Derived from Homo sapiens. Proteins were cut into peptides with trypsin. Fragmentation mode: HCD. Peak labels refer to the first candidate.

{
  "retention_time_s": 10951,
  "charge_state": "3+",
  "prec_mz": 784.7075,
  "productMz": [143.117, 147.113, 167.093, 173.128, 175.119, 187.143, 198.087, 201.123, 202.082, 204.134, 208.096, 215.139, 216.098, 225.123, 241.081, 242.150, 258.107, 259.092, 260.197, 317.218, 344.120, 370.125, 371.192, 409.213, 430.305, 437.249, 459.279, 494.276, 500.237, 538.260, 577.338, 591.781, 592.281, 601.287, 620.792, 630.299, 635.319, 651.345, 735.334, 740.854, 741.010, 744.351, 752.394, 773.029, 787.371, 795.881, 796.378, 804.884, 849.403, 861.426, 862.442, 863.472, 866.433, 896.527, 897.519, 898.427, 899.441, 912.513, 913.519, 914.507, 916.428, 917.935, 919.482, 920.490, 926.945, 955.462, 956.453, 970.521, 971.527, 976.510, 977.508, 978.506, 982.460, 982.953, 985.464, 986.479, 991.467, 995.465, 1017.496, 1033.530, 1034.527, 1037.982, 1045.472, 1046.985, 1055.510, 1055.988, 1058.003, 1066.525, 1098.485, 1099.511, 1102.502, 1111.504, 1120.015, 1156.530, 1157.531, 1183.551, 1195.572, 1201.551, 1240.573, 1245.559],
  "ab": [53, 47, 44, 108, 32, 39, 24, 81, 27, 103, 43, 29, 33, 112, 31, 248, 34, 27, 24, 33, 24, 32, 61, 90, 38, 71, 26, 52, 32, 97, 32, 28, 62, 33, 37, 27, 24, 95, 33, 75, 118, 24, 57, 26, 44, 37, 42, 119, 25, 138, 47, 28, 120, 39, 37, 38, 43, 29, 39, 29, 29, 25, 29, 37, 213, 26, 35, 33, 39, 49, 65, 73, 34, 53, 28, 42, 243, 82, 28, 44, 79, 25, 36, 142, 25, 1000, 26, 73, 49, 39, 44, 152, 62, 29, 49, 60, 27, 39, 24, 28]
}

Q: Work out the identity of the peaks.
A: [(175.119, "y1 +R"), (538.260, "y4 +Q(deam)SF"), (651.345, "y5 +L"), (752.394, "y6 +T"), (866.433, "y7 +N"), (740.854, "y12²⁺"), (804.884, "y13²⁺ +Q"), (861.426, "y14²⁺ +L"), (926.945, "y15²⁺ +M"), (991.467, "y16²⁺ +E"), (1055.988, "y17²⁺ +E"), (1120.015, "y18²⁺ +Q"), (242.150, "b2 +LQ"), (371.192, "b3 +E"), (500.237, "b4 +E"), (744.351, "b6 +ML"), (849.403, "y7-NH3"), (795.881, "y13-H2O²⁺"), (796.378, "y13-NH3²⁺"), (917.935, "y15-H2O²⁺"), (982.460, "y16-H2O²⁺"), (982.953, "y16-NH3²⁺"), (1046.985, "y17-H2O²⁺"), (1111.504, "y18-NH3²⁺"), (225.123, "b2-NH3"), (735.334, "b12-NH3²⁺"), (187.143, "int(TL-CO)"), (198.087, "int(NT-H2O)"), (215.139, "int(TL)"), (216.098, "int(NT)"), (241.081, "int(EE-H2O)"), (258.107, "int(QE)"), (259.092, "int(EE)")]

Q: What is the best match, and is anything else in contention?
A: LQEEMLQREEAENTLQ(deam)SFR (very high)